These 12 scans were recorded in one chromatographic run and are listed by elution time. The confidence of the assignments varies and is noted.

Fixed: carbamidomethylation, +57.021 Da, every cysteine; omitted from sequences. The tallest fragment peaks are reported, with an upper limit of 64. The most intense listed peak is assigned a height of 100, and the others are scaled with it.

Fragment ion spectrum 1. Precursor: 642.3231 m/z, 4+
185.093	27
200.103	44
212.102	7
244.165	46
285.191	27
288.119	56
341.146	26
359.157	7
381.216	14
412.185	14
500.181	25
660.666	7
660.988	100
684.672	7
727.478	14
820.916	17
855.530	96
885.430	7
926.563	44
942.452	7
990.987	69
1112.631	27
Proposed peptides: {"AGAITTAPNESSGDLKFDGN(deam)KVSGTK": "40%"}
Marked peaks:
m/z 200.10: b3
m/z 341.15: PNE internal
m/z 412.19: APNE internal
m/z 660.99: y19³⁺
m/z 684.67: y20³⁺
m/z 820.92: y16²⁺
m/z 885.43: y17²⁺
m/z 942.45: y18²⁺
m/z 990.99: y19²⁺

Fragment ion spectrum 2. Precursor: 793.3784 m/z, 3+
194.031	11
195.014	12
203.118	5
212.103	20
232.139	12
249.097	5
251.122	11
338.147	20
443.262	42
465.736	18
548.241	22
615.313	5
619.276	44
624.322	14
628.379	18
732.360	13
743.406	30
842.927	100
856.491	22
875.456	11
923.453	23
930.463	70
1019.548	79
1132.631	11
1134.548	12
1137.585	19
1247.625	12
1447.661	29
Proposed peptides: {"FMQAIGRDDLANDPTLASNDGR as its M+1 isotope": "35%", "FMQAIGRNDLADDPTLASNDGR as its M+1 isotope": "20%"}
The evidence is split between these peptides.
Marked peaks (top candidate):
m/z 232.14: y2
m/z 251.12: a2
m/z 465.74: y9²⁺
m/z 548.24: y5
m/z 619.28: y6
m/z 732.36: y7
m/z 930.46: y9
m/z 1447.66: b13

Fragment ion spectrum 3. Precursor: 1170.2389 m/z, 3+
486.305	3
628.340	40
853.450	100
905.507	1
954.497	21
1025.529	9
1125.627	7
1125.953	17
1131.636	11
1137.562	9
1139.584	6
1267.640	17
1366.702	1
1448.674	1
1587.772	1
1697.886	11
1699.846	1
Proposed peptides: {"LVM(ox)SSSTTGEGSDITLSGDSSLVQNATPGAPAQNAK as its M+1 isotope": "60%"}
Marked peaks:
m/z 628.34: y6
m/z 853.45: y9
m/z 954.50: y10
m/z 1025.53: y11
m/z 1139.58: y12
m/z 1267.64: y13
m/z 1366.70: y14

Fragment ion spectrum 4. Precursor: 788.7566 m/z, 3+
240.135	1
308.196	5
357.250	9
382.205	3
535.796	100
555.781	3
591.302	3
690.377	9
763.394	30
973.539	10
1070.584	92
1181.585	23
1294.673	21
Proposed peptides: {"AKEAPAAAGATGGAGIPPIPAVDFSK": "35%", "DLLHSASRVLTVSNAFAEIYR as its M+2 isotope": "5%"}
The evidence is split between these peptides.
Marked peaks (top candidate):
m/z 240.14: b5-H2O²⁺
m/z 308.20: IPP internal
m/z 382.21: y7²⁺
m/z 535.80: y10²⁺
m/z 591.30: b15²⁺
m/z 763.39: y7
m/z 973.54: y9
m/z 1070.58: y10
m/z 1181.59: b15
m/z 1294.67: b16

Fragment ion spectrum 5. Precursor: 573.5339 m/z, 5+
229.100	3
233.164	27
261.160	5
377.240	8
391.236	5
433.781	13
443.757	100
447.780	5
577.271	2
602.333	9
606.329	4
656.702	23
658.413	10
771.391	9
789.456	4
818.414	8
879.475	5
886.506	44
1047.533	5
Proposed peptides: {"TRKPANLIPLMTLLREHFKPMQVK as its M+2 isotope": "60%"}
Marked peaks:
m/z 261.16: b7³⁺
m/z 391.24: b7²⁺
m/z 447.78: b8²⁺
m/z 602.33: y5
m/z 656.70: y16³⁺
m/z 879.48: y14²⁺

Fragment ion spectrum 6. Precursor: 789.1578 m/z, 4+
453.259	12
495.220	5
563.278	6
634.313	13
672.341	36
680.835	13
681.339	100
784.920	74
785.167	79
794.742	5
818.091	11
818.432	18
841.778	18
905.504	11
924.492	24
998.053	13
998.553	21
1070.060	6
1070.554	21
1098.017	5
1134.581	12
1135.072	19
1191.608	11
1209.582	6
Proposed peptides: {"EVGSSAVAALEYQGLHGVLAIGSRDPQHYK as its M+1 isotope": "50%", "EVGSSAVAALEYQ(deam)GLHGVLAIGSRDPQHYK": "5%"}
A deamidated peptide is hard to tell from a heavier isotope of the unmodified one.
Marked peaks (top candidate):
m/z 672.34: y5
m/z 818.09: y22³⁺
m/z 818.43: y22³⁺ isotope
m/z 841.78: y23³⁺
m/z 924.49: y17²⁺
m/z 1070.06: y19²⁺
m/z 1070.55: y19²⁺ isotope
m/z 1134.58: y20²⁺

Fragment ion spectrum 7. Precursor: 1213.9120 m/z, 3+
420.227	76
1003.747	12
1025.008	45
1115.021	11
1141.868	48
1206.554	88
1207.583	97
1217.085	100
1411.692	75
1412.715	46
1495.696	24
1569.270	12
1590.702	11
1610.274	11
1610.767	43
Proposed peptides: {"TDKSAFSFQGHPEASPGPTDVAPLFDRFTDAMAK as its M+1 isotope": "60%"}
Marked peaks:
m/z 420.23: y4
m/z 1025.01: y19²⁺
m/z 1206.55: b11
m/z 1207.58: prec-H2O³⁺
m/z 1217.09: y23²⁺
m/z 1411.69: y12
m/z 1590.70: b15
m/z 1610.27: b30²⁺
m/z 1610.77: b30²⁺ isotope

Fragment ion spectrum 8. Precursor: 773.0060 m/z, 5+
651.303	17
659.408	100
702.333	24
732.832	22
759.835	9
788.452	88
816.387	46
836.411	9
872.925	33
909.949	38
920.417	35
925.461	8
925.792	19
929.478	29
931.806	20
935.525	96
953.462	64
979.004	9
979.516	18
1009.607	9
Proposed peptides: {"LKNNDGSSDEIKVDGVFIAIGHTPNTSLFEGQLTLK as its M+3 isotope": "55%"}
Marked peaks:
m/z 659.41: y6
m/z 788.45: y7
m/z 816.39: b8
m/z 836.41: b16²⁺
m/z 909.95: b17²⁺
m/z 935.53: y8

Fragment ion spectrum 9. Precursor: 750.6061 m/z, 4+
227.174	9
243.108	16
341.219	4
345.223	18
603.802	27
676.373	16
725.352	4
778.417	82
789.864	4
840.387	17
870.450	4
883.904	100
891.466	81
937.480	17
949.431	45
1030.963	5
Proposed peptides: {"QHPSILFNYMSTEQDWQEFRDGIR as its M+2 isotope": "90%"}
Modified residues: none
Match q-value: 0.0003
Organism: Pseudomonas putida
Marked peaks:
m/z 227.17: IL internal
m/z 345.22: y3
m/z 603.80: y9²⁺
m/z 676.37: b6
m/z 725.35: y11²⁺
m/z 789.86: y12²⁺
m/z 840.39: y13²⁺
m/z 883.90: y14²⁺
m/z 937.48: b8
m/z 949.43: y15²⁺
m/z 1030.96: y16²⁺

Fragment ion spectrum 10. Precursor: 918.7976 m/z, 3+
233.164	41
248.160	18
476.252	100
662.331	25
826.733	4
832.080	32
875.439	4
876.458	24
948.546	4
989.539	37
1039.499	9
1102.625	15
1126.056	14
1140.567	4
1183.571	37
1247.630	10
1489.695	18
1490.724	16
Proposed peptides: {"FLKN(deam)GSYLDLLSSTTTHNVWPMTK": "90%"}
Modified residues: deamidation on N4
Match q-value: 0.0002
Organism: Pseudomonas putida
Marked peaks:
m/z 233.16: a2
m/z 248.16: y2
m/z 476.25: y4
m/z 662.33: y5
m/z 832.08: y22³⁺
m/z 875.44: y7
m/z 1039.50: b9
m/z 1126.06: y20²⁺
m/z 1183.57: y21²⁺
m/z 1247.63: y22²⁺
m/z 1489.70: y13

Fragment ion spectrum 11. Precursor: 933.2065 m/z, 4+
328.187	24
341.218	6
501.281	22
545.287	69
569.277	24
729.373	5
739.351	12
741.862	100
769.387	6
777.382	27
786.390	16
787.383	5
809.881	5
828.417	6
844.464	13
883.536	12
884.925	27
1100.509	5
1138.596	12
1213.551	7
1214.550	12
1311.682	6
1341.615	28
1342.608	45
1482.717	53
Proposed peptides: {"LDVMQDEQGRFWLLEVNTAPGMTDHSLVPMAAR as its M+2 isotope": "60%"}
Marked peaks:
m/z 328.19: b3
m/z 545.29: y5
m/z 569.28: b5-H2O
m/z 741.86: y14²⁺
m/z 777.38: y15²⁺
m/z 809.88: b13²⁺
m/z 844.46: y8
m/z 884.93: y17²⁺
m/z 1482.72: y14

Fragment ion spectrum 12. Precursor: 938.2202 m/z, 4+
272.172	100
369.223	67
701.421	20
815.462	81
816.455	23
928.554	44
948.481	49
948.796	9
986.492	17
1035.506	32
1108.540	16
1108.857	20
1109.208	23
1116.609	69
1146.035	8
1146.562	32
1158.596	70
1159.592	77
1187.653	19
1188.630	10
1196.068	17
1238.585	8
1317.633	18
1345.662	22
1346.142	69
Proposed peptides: {"TLIEQCDIPVFHDDQ(deam)HGTAIVTAAGMINALEIAGK": "30%", "TLIEQCDIPVFHDDQHGTAIVTAAGMINALEIAGK as its M+1 isotope": "15%", "TLIEQ(deam)CDIPVFHDDQHGTAIVTAAGMINALEIAGK": "5%"}
Marked peaks (top candidate):
m/z 701.42: y7
m/z 815.46: y8
m/z 928.55: y9
m/z 1116.61: y11
m/z 1187.65: y12
m/z 1196.07: b21²⁺
m/z 1317.63: b24²⁺
m/z 1346.14: b25²⁺

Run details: This sample is of Pseudomonas putida KT2440 origin. Conditions of this sample: strain: PaW85 (KT2440 isogenic); material: whole cells; genotype: rluA deletion; medium: M9 glucose + casamino acids; time: mid-log phase. Protein cleavage by trypsin. Instrument used: LTQ Orbitrap XL.